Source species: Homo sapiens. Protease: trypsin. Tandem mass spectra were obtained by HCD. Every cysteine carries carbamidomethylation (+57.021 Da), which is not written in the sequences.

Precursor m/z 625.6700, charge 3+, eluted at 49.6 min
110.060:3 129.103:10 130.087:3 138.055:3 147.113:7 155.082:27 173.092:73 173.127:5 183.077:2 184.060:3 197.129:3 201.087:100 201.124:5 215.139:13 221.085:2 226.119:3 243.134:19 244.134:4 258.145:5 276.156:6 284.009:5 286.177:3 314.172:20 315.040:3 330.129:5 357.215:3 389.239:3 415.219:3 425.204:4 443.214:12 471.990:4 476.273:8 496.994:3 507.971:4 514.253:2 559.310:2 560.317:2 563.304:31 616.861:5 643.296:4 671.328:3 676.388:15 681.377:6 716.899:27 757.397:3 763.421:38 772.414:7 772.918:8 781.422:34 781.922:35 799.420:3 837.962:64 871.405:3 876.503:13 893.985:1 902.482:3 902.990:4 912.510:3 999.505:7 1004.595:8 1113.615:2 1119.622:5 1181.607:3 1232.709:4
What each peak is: y1-H2O 129.103, y1-NH3 130.087, y1 147.113, a2 173.092, internal LS-CO 173.127, b2-H2O 183.077, b2 201.087, internal LS 201.124, internal EI-CO 215.139, internal EI 243.134, y2-H2O 258.145, y2 276.156, a3 286.177, b3 314.172, internal EAE 330.129, internal LDK 357.215, y3 389.239, a4 415.219, b4-H2O 425.204, b4 443.214, y4 476.273, b5 514.253, y10 2+ 560.317, y5 563.304, y11 2+ 616.861, b6 643.296, y6 676.388, y12 2+ 681.377, y13 2+ 716.899, y7 763.421, y14-H2O 2+ 772.414, y14-H2O 2+ iso1 772.918, y14 2+ 781.422, y14 2+ iso1 781.922, y15 2+ 837.962, b8 871.405, y8 876.503, y16 2+ 902.482, y16 2+ iso1 902.990, b9 999.505, y9 1004.595, y10 1119.622, b11-H2O 1181.607, y11 1232.709
What it could be:
  AEIEAELDKLSISSLEK [99%]
Modifications: none
Theoretical neutral mass: 1873.9884 Da
Precursor error: -0.1 ppm
Observed mass: 1873.988 Da
Stretches of unproven order: none